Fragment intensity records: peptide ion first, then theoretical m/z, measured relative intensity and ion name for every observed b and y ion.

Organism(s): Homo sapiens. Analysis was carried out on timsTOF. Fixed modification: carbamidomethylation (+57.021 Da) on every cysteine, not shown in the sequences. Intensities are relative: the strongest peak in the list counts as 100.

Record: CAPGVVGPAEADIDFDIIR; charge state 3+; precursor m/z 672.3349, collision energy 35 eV
329.128: 11 "b(3)+" / 386.149: 30 "b(4)+" / 401.287: 61 "y(3)+" / 485.218: 19 "b(5)+" / 516.314: 23 "y(4)+" / 584.286: 38 "b(6)+"
639.322: 13 "y(11)++" / 641.308: 36 "b(7)+" / 663.382: 39 "y(5)+" / 687.849: 8 "y(12)++" / 716.359: 22 "y(13)++" / 738.360: 7 "b(8)+"
778.409: 100 "y(6)+" / 809.397: 10 "b(9)+" / 891.493: 45 "y(7)+" / 892.465: 34 "y(17)++" / 938.440: 17 "b(10)+" / 1006.520: 61 "y(8)+"
1009.477: 8 "b(11)+" / 1077.557: 23 "y(9)+" / 1124.504: 13 "b(12)+" / 1206.600: 12 "y(10)+" / 1277.637: 11 "y(11)+" / 1374.690: 13 "y(12)+"
1431.711: 15 "y(13)+"

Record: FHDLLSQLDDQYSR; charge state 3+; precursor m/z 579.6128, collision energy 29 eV
262.151: 14 "y(2)+" / 285.135: 7 "b(2)+" / 392.167: 13 "y(6)++" / 400.162: 34 "b(3)+" / 421.214: 10 "b(7)++" / 425.214: 26 "y(3)+"
448.709: 8 "y(7)++" / 477.756: 25 "b(8)++" / 512.738: 7 "y(8)++" / 513.246: 53 "b(4)+" / 535.269: 13 "b(9)++" / 553.273: 12 "y(4)+"
556.254: 6 "y(9)++" / 612.796: 13 "y(10)++" / 626.330: 97 "b(5)+" / 668.300: 8 "y(5)+" / 669.338: 4 "y(11)++" / 713.362: 12 "b(6)+"
738.344: 14 "b(12)++" / 783.327: 100 "y(6)+" / 841.420: 8 "b(7)+" / 896.411: 37 "y(7)+" / 954.504: 6 "b(8)+" / 1024.469: 4 "y(8)+"
1069.531: 8 "b(9)+" / 1111.501: 10 "y(9)+" / 1184.558: 6 "b(10)+"

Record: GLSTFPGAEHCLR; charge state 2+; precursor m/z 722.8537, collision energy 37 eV
258.145: 50 "b(3)+" / 359.193: 43 "b(4)+" / 448.234: 49 "y(3)+" / 506.261: 33 "b(5)+" / 585.293: 33 "y(4)+" / 714.335: 25 "y(5)+"
842.394: 24 "y(7)+" / 939.447: 100 "y(8)+" / 1086.515: 24 "y(9)+" / 1187.563: 16 "y(10)+"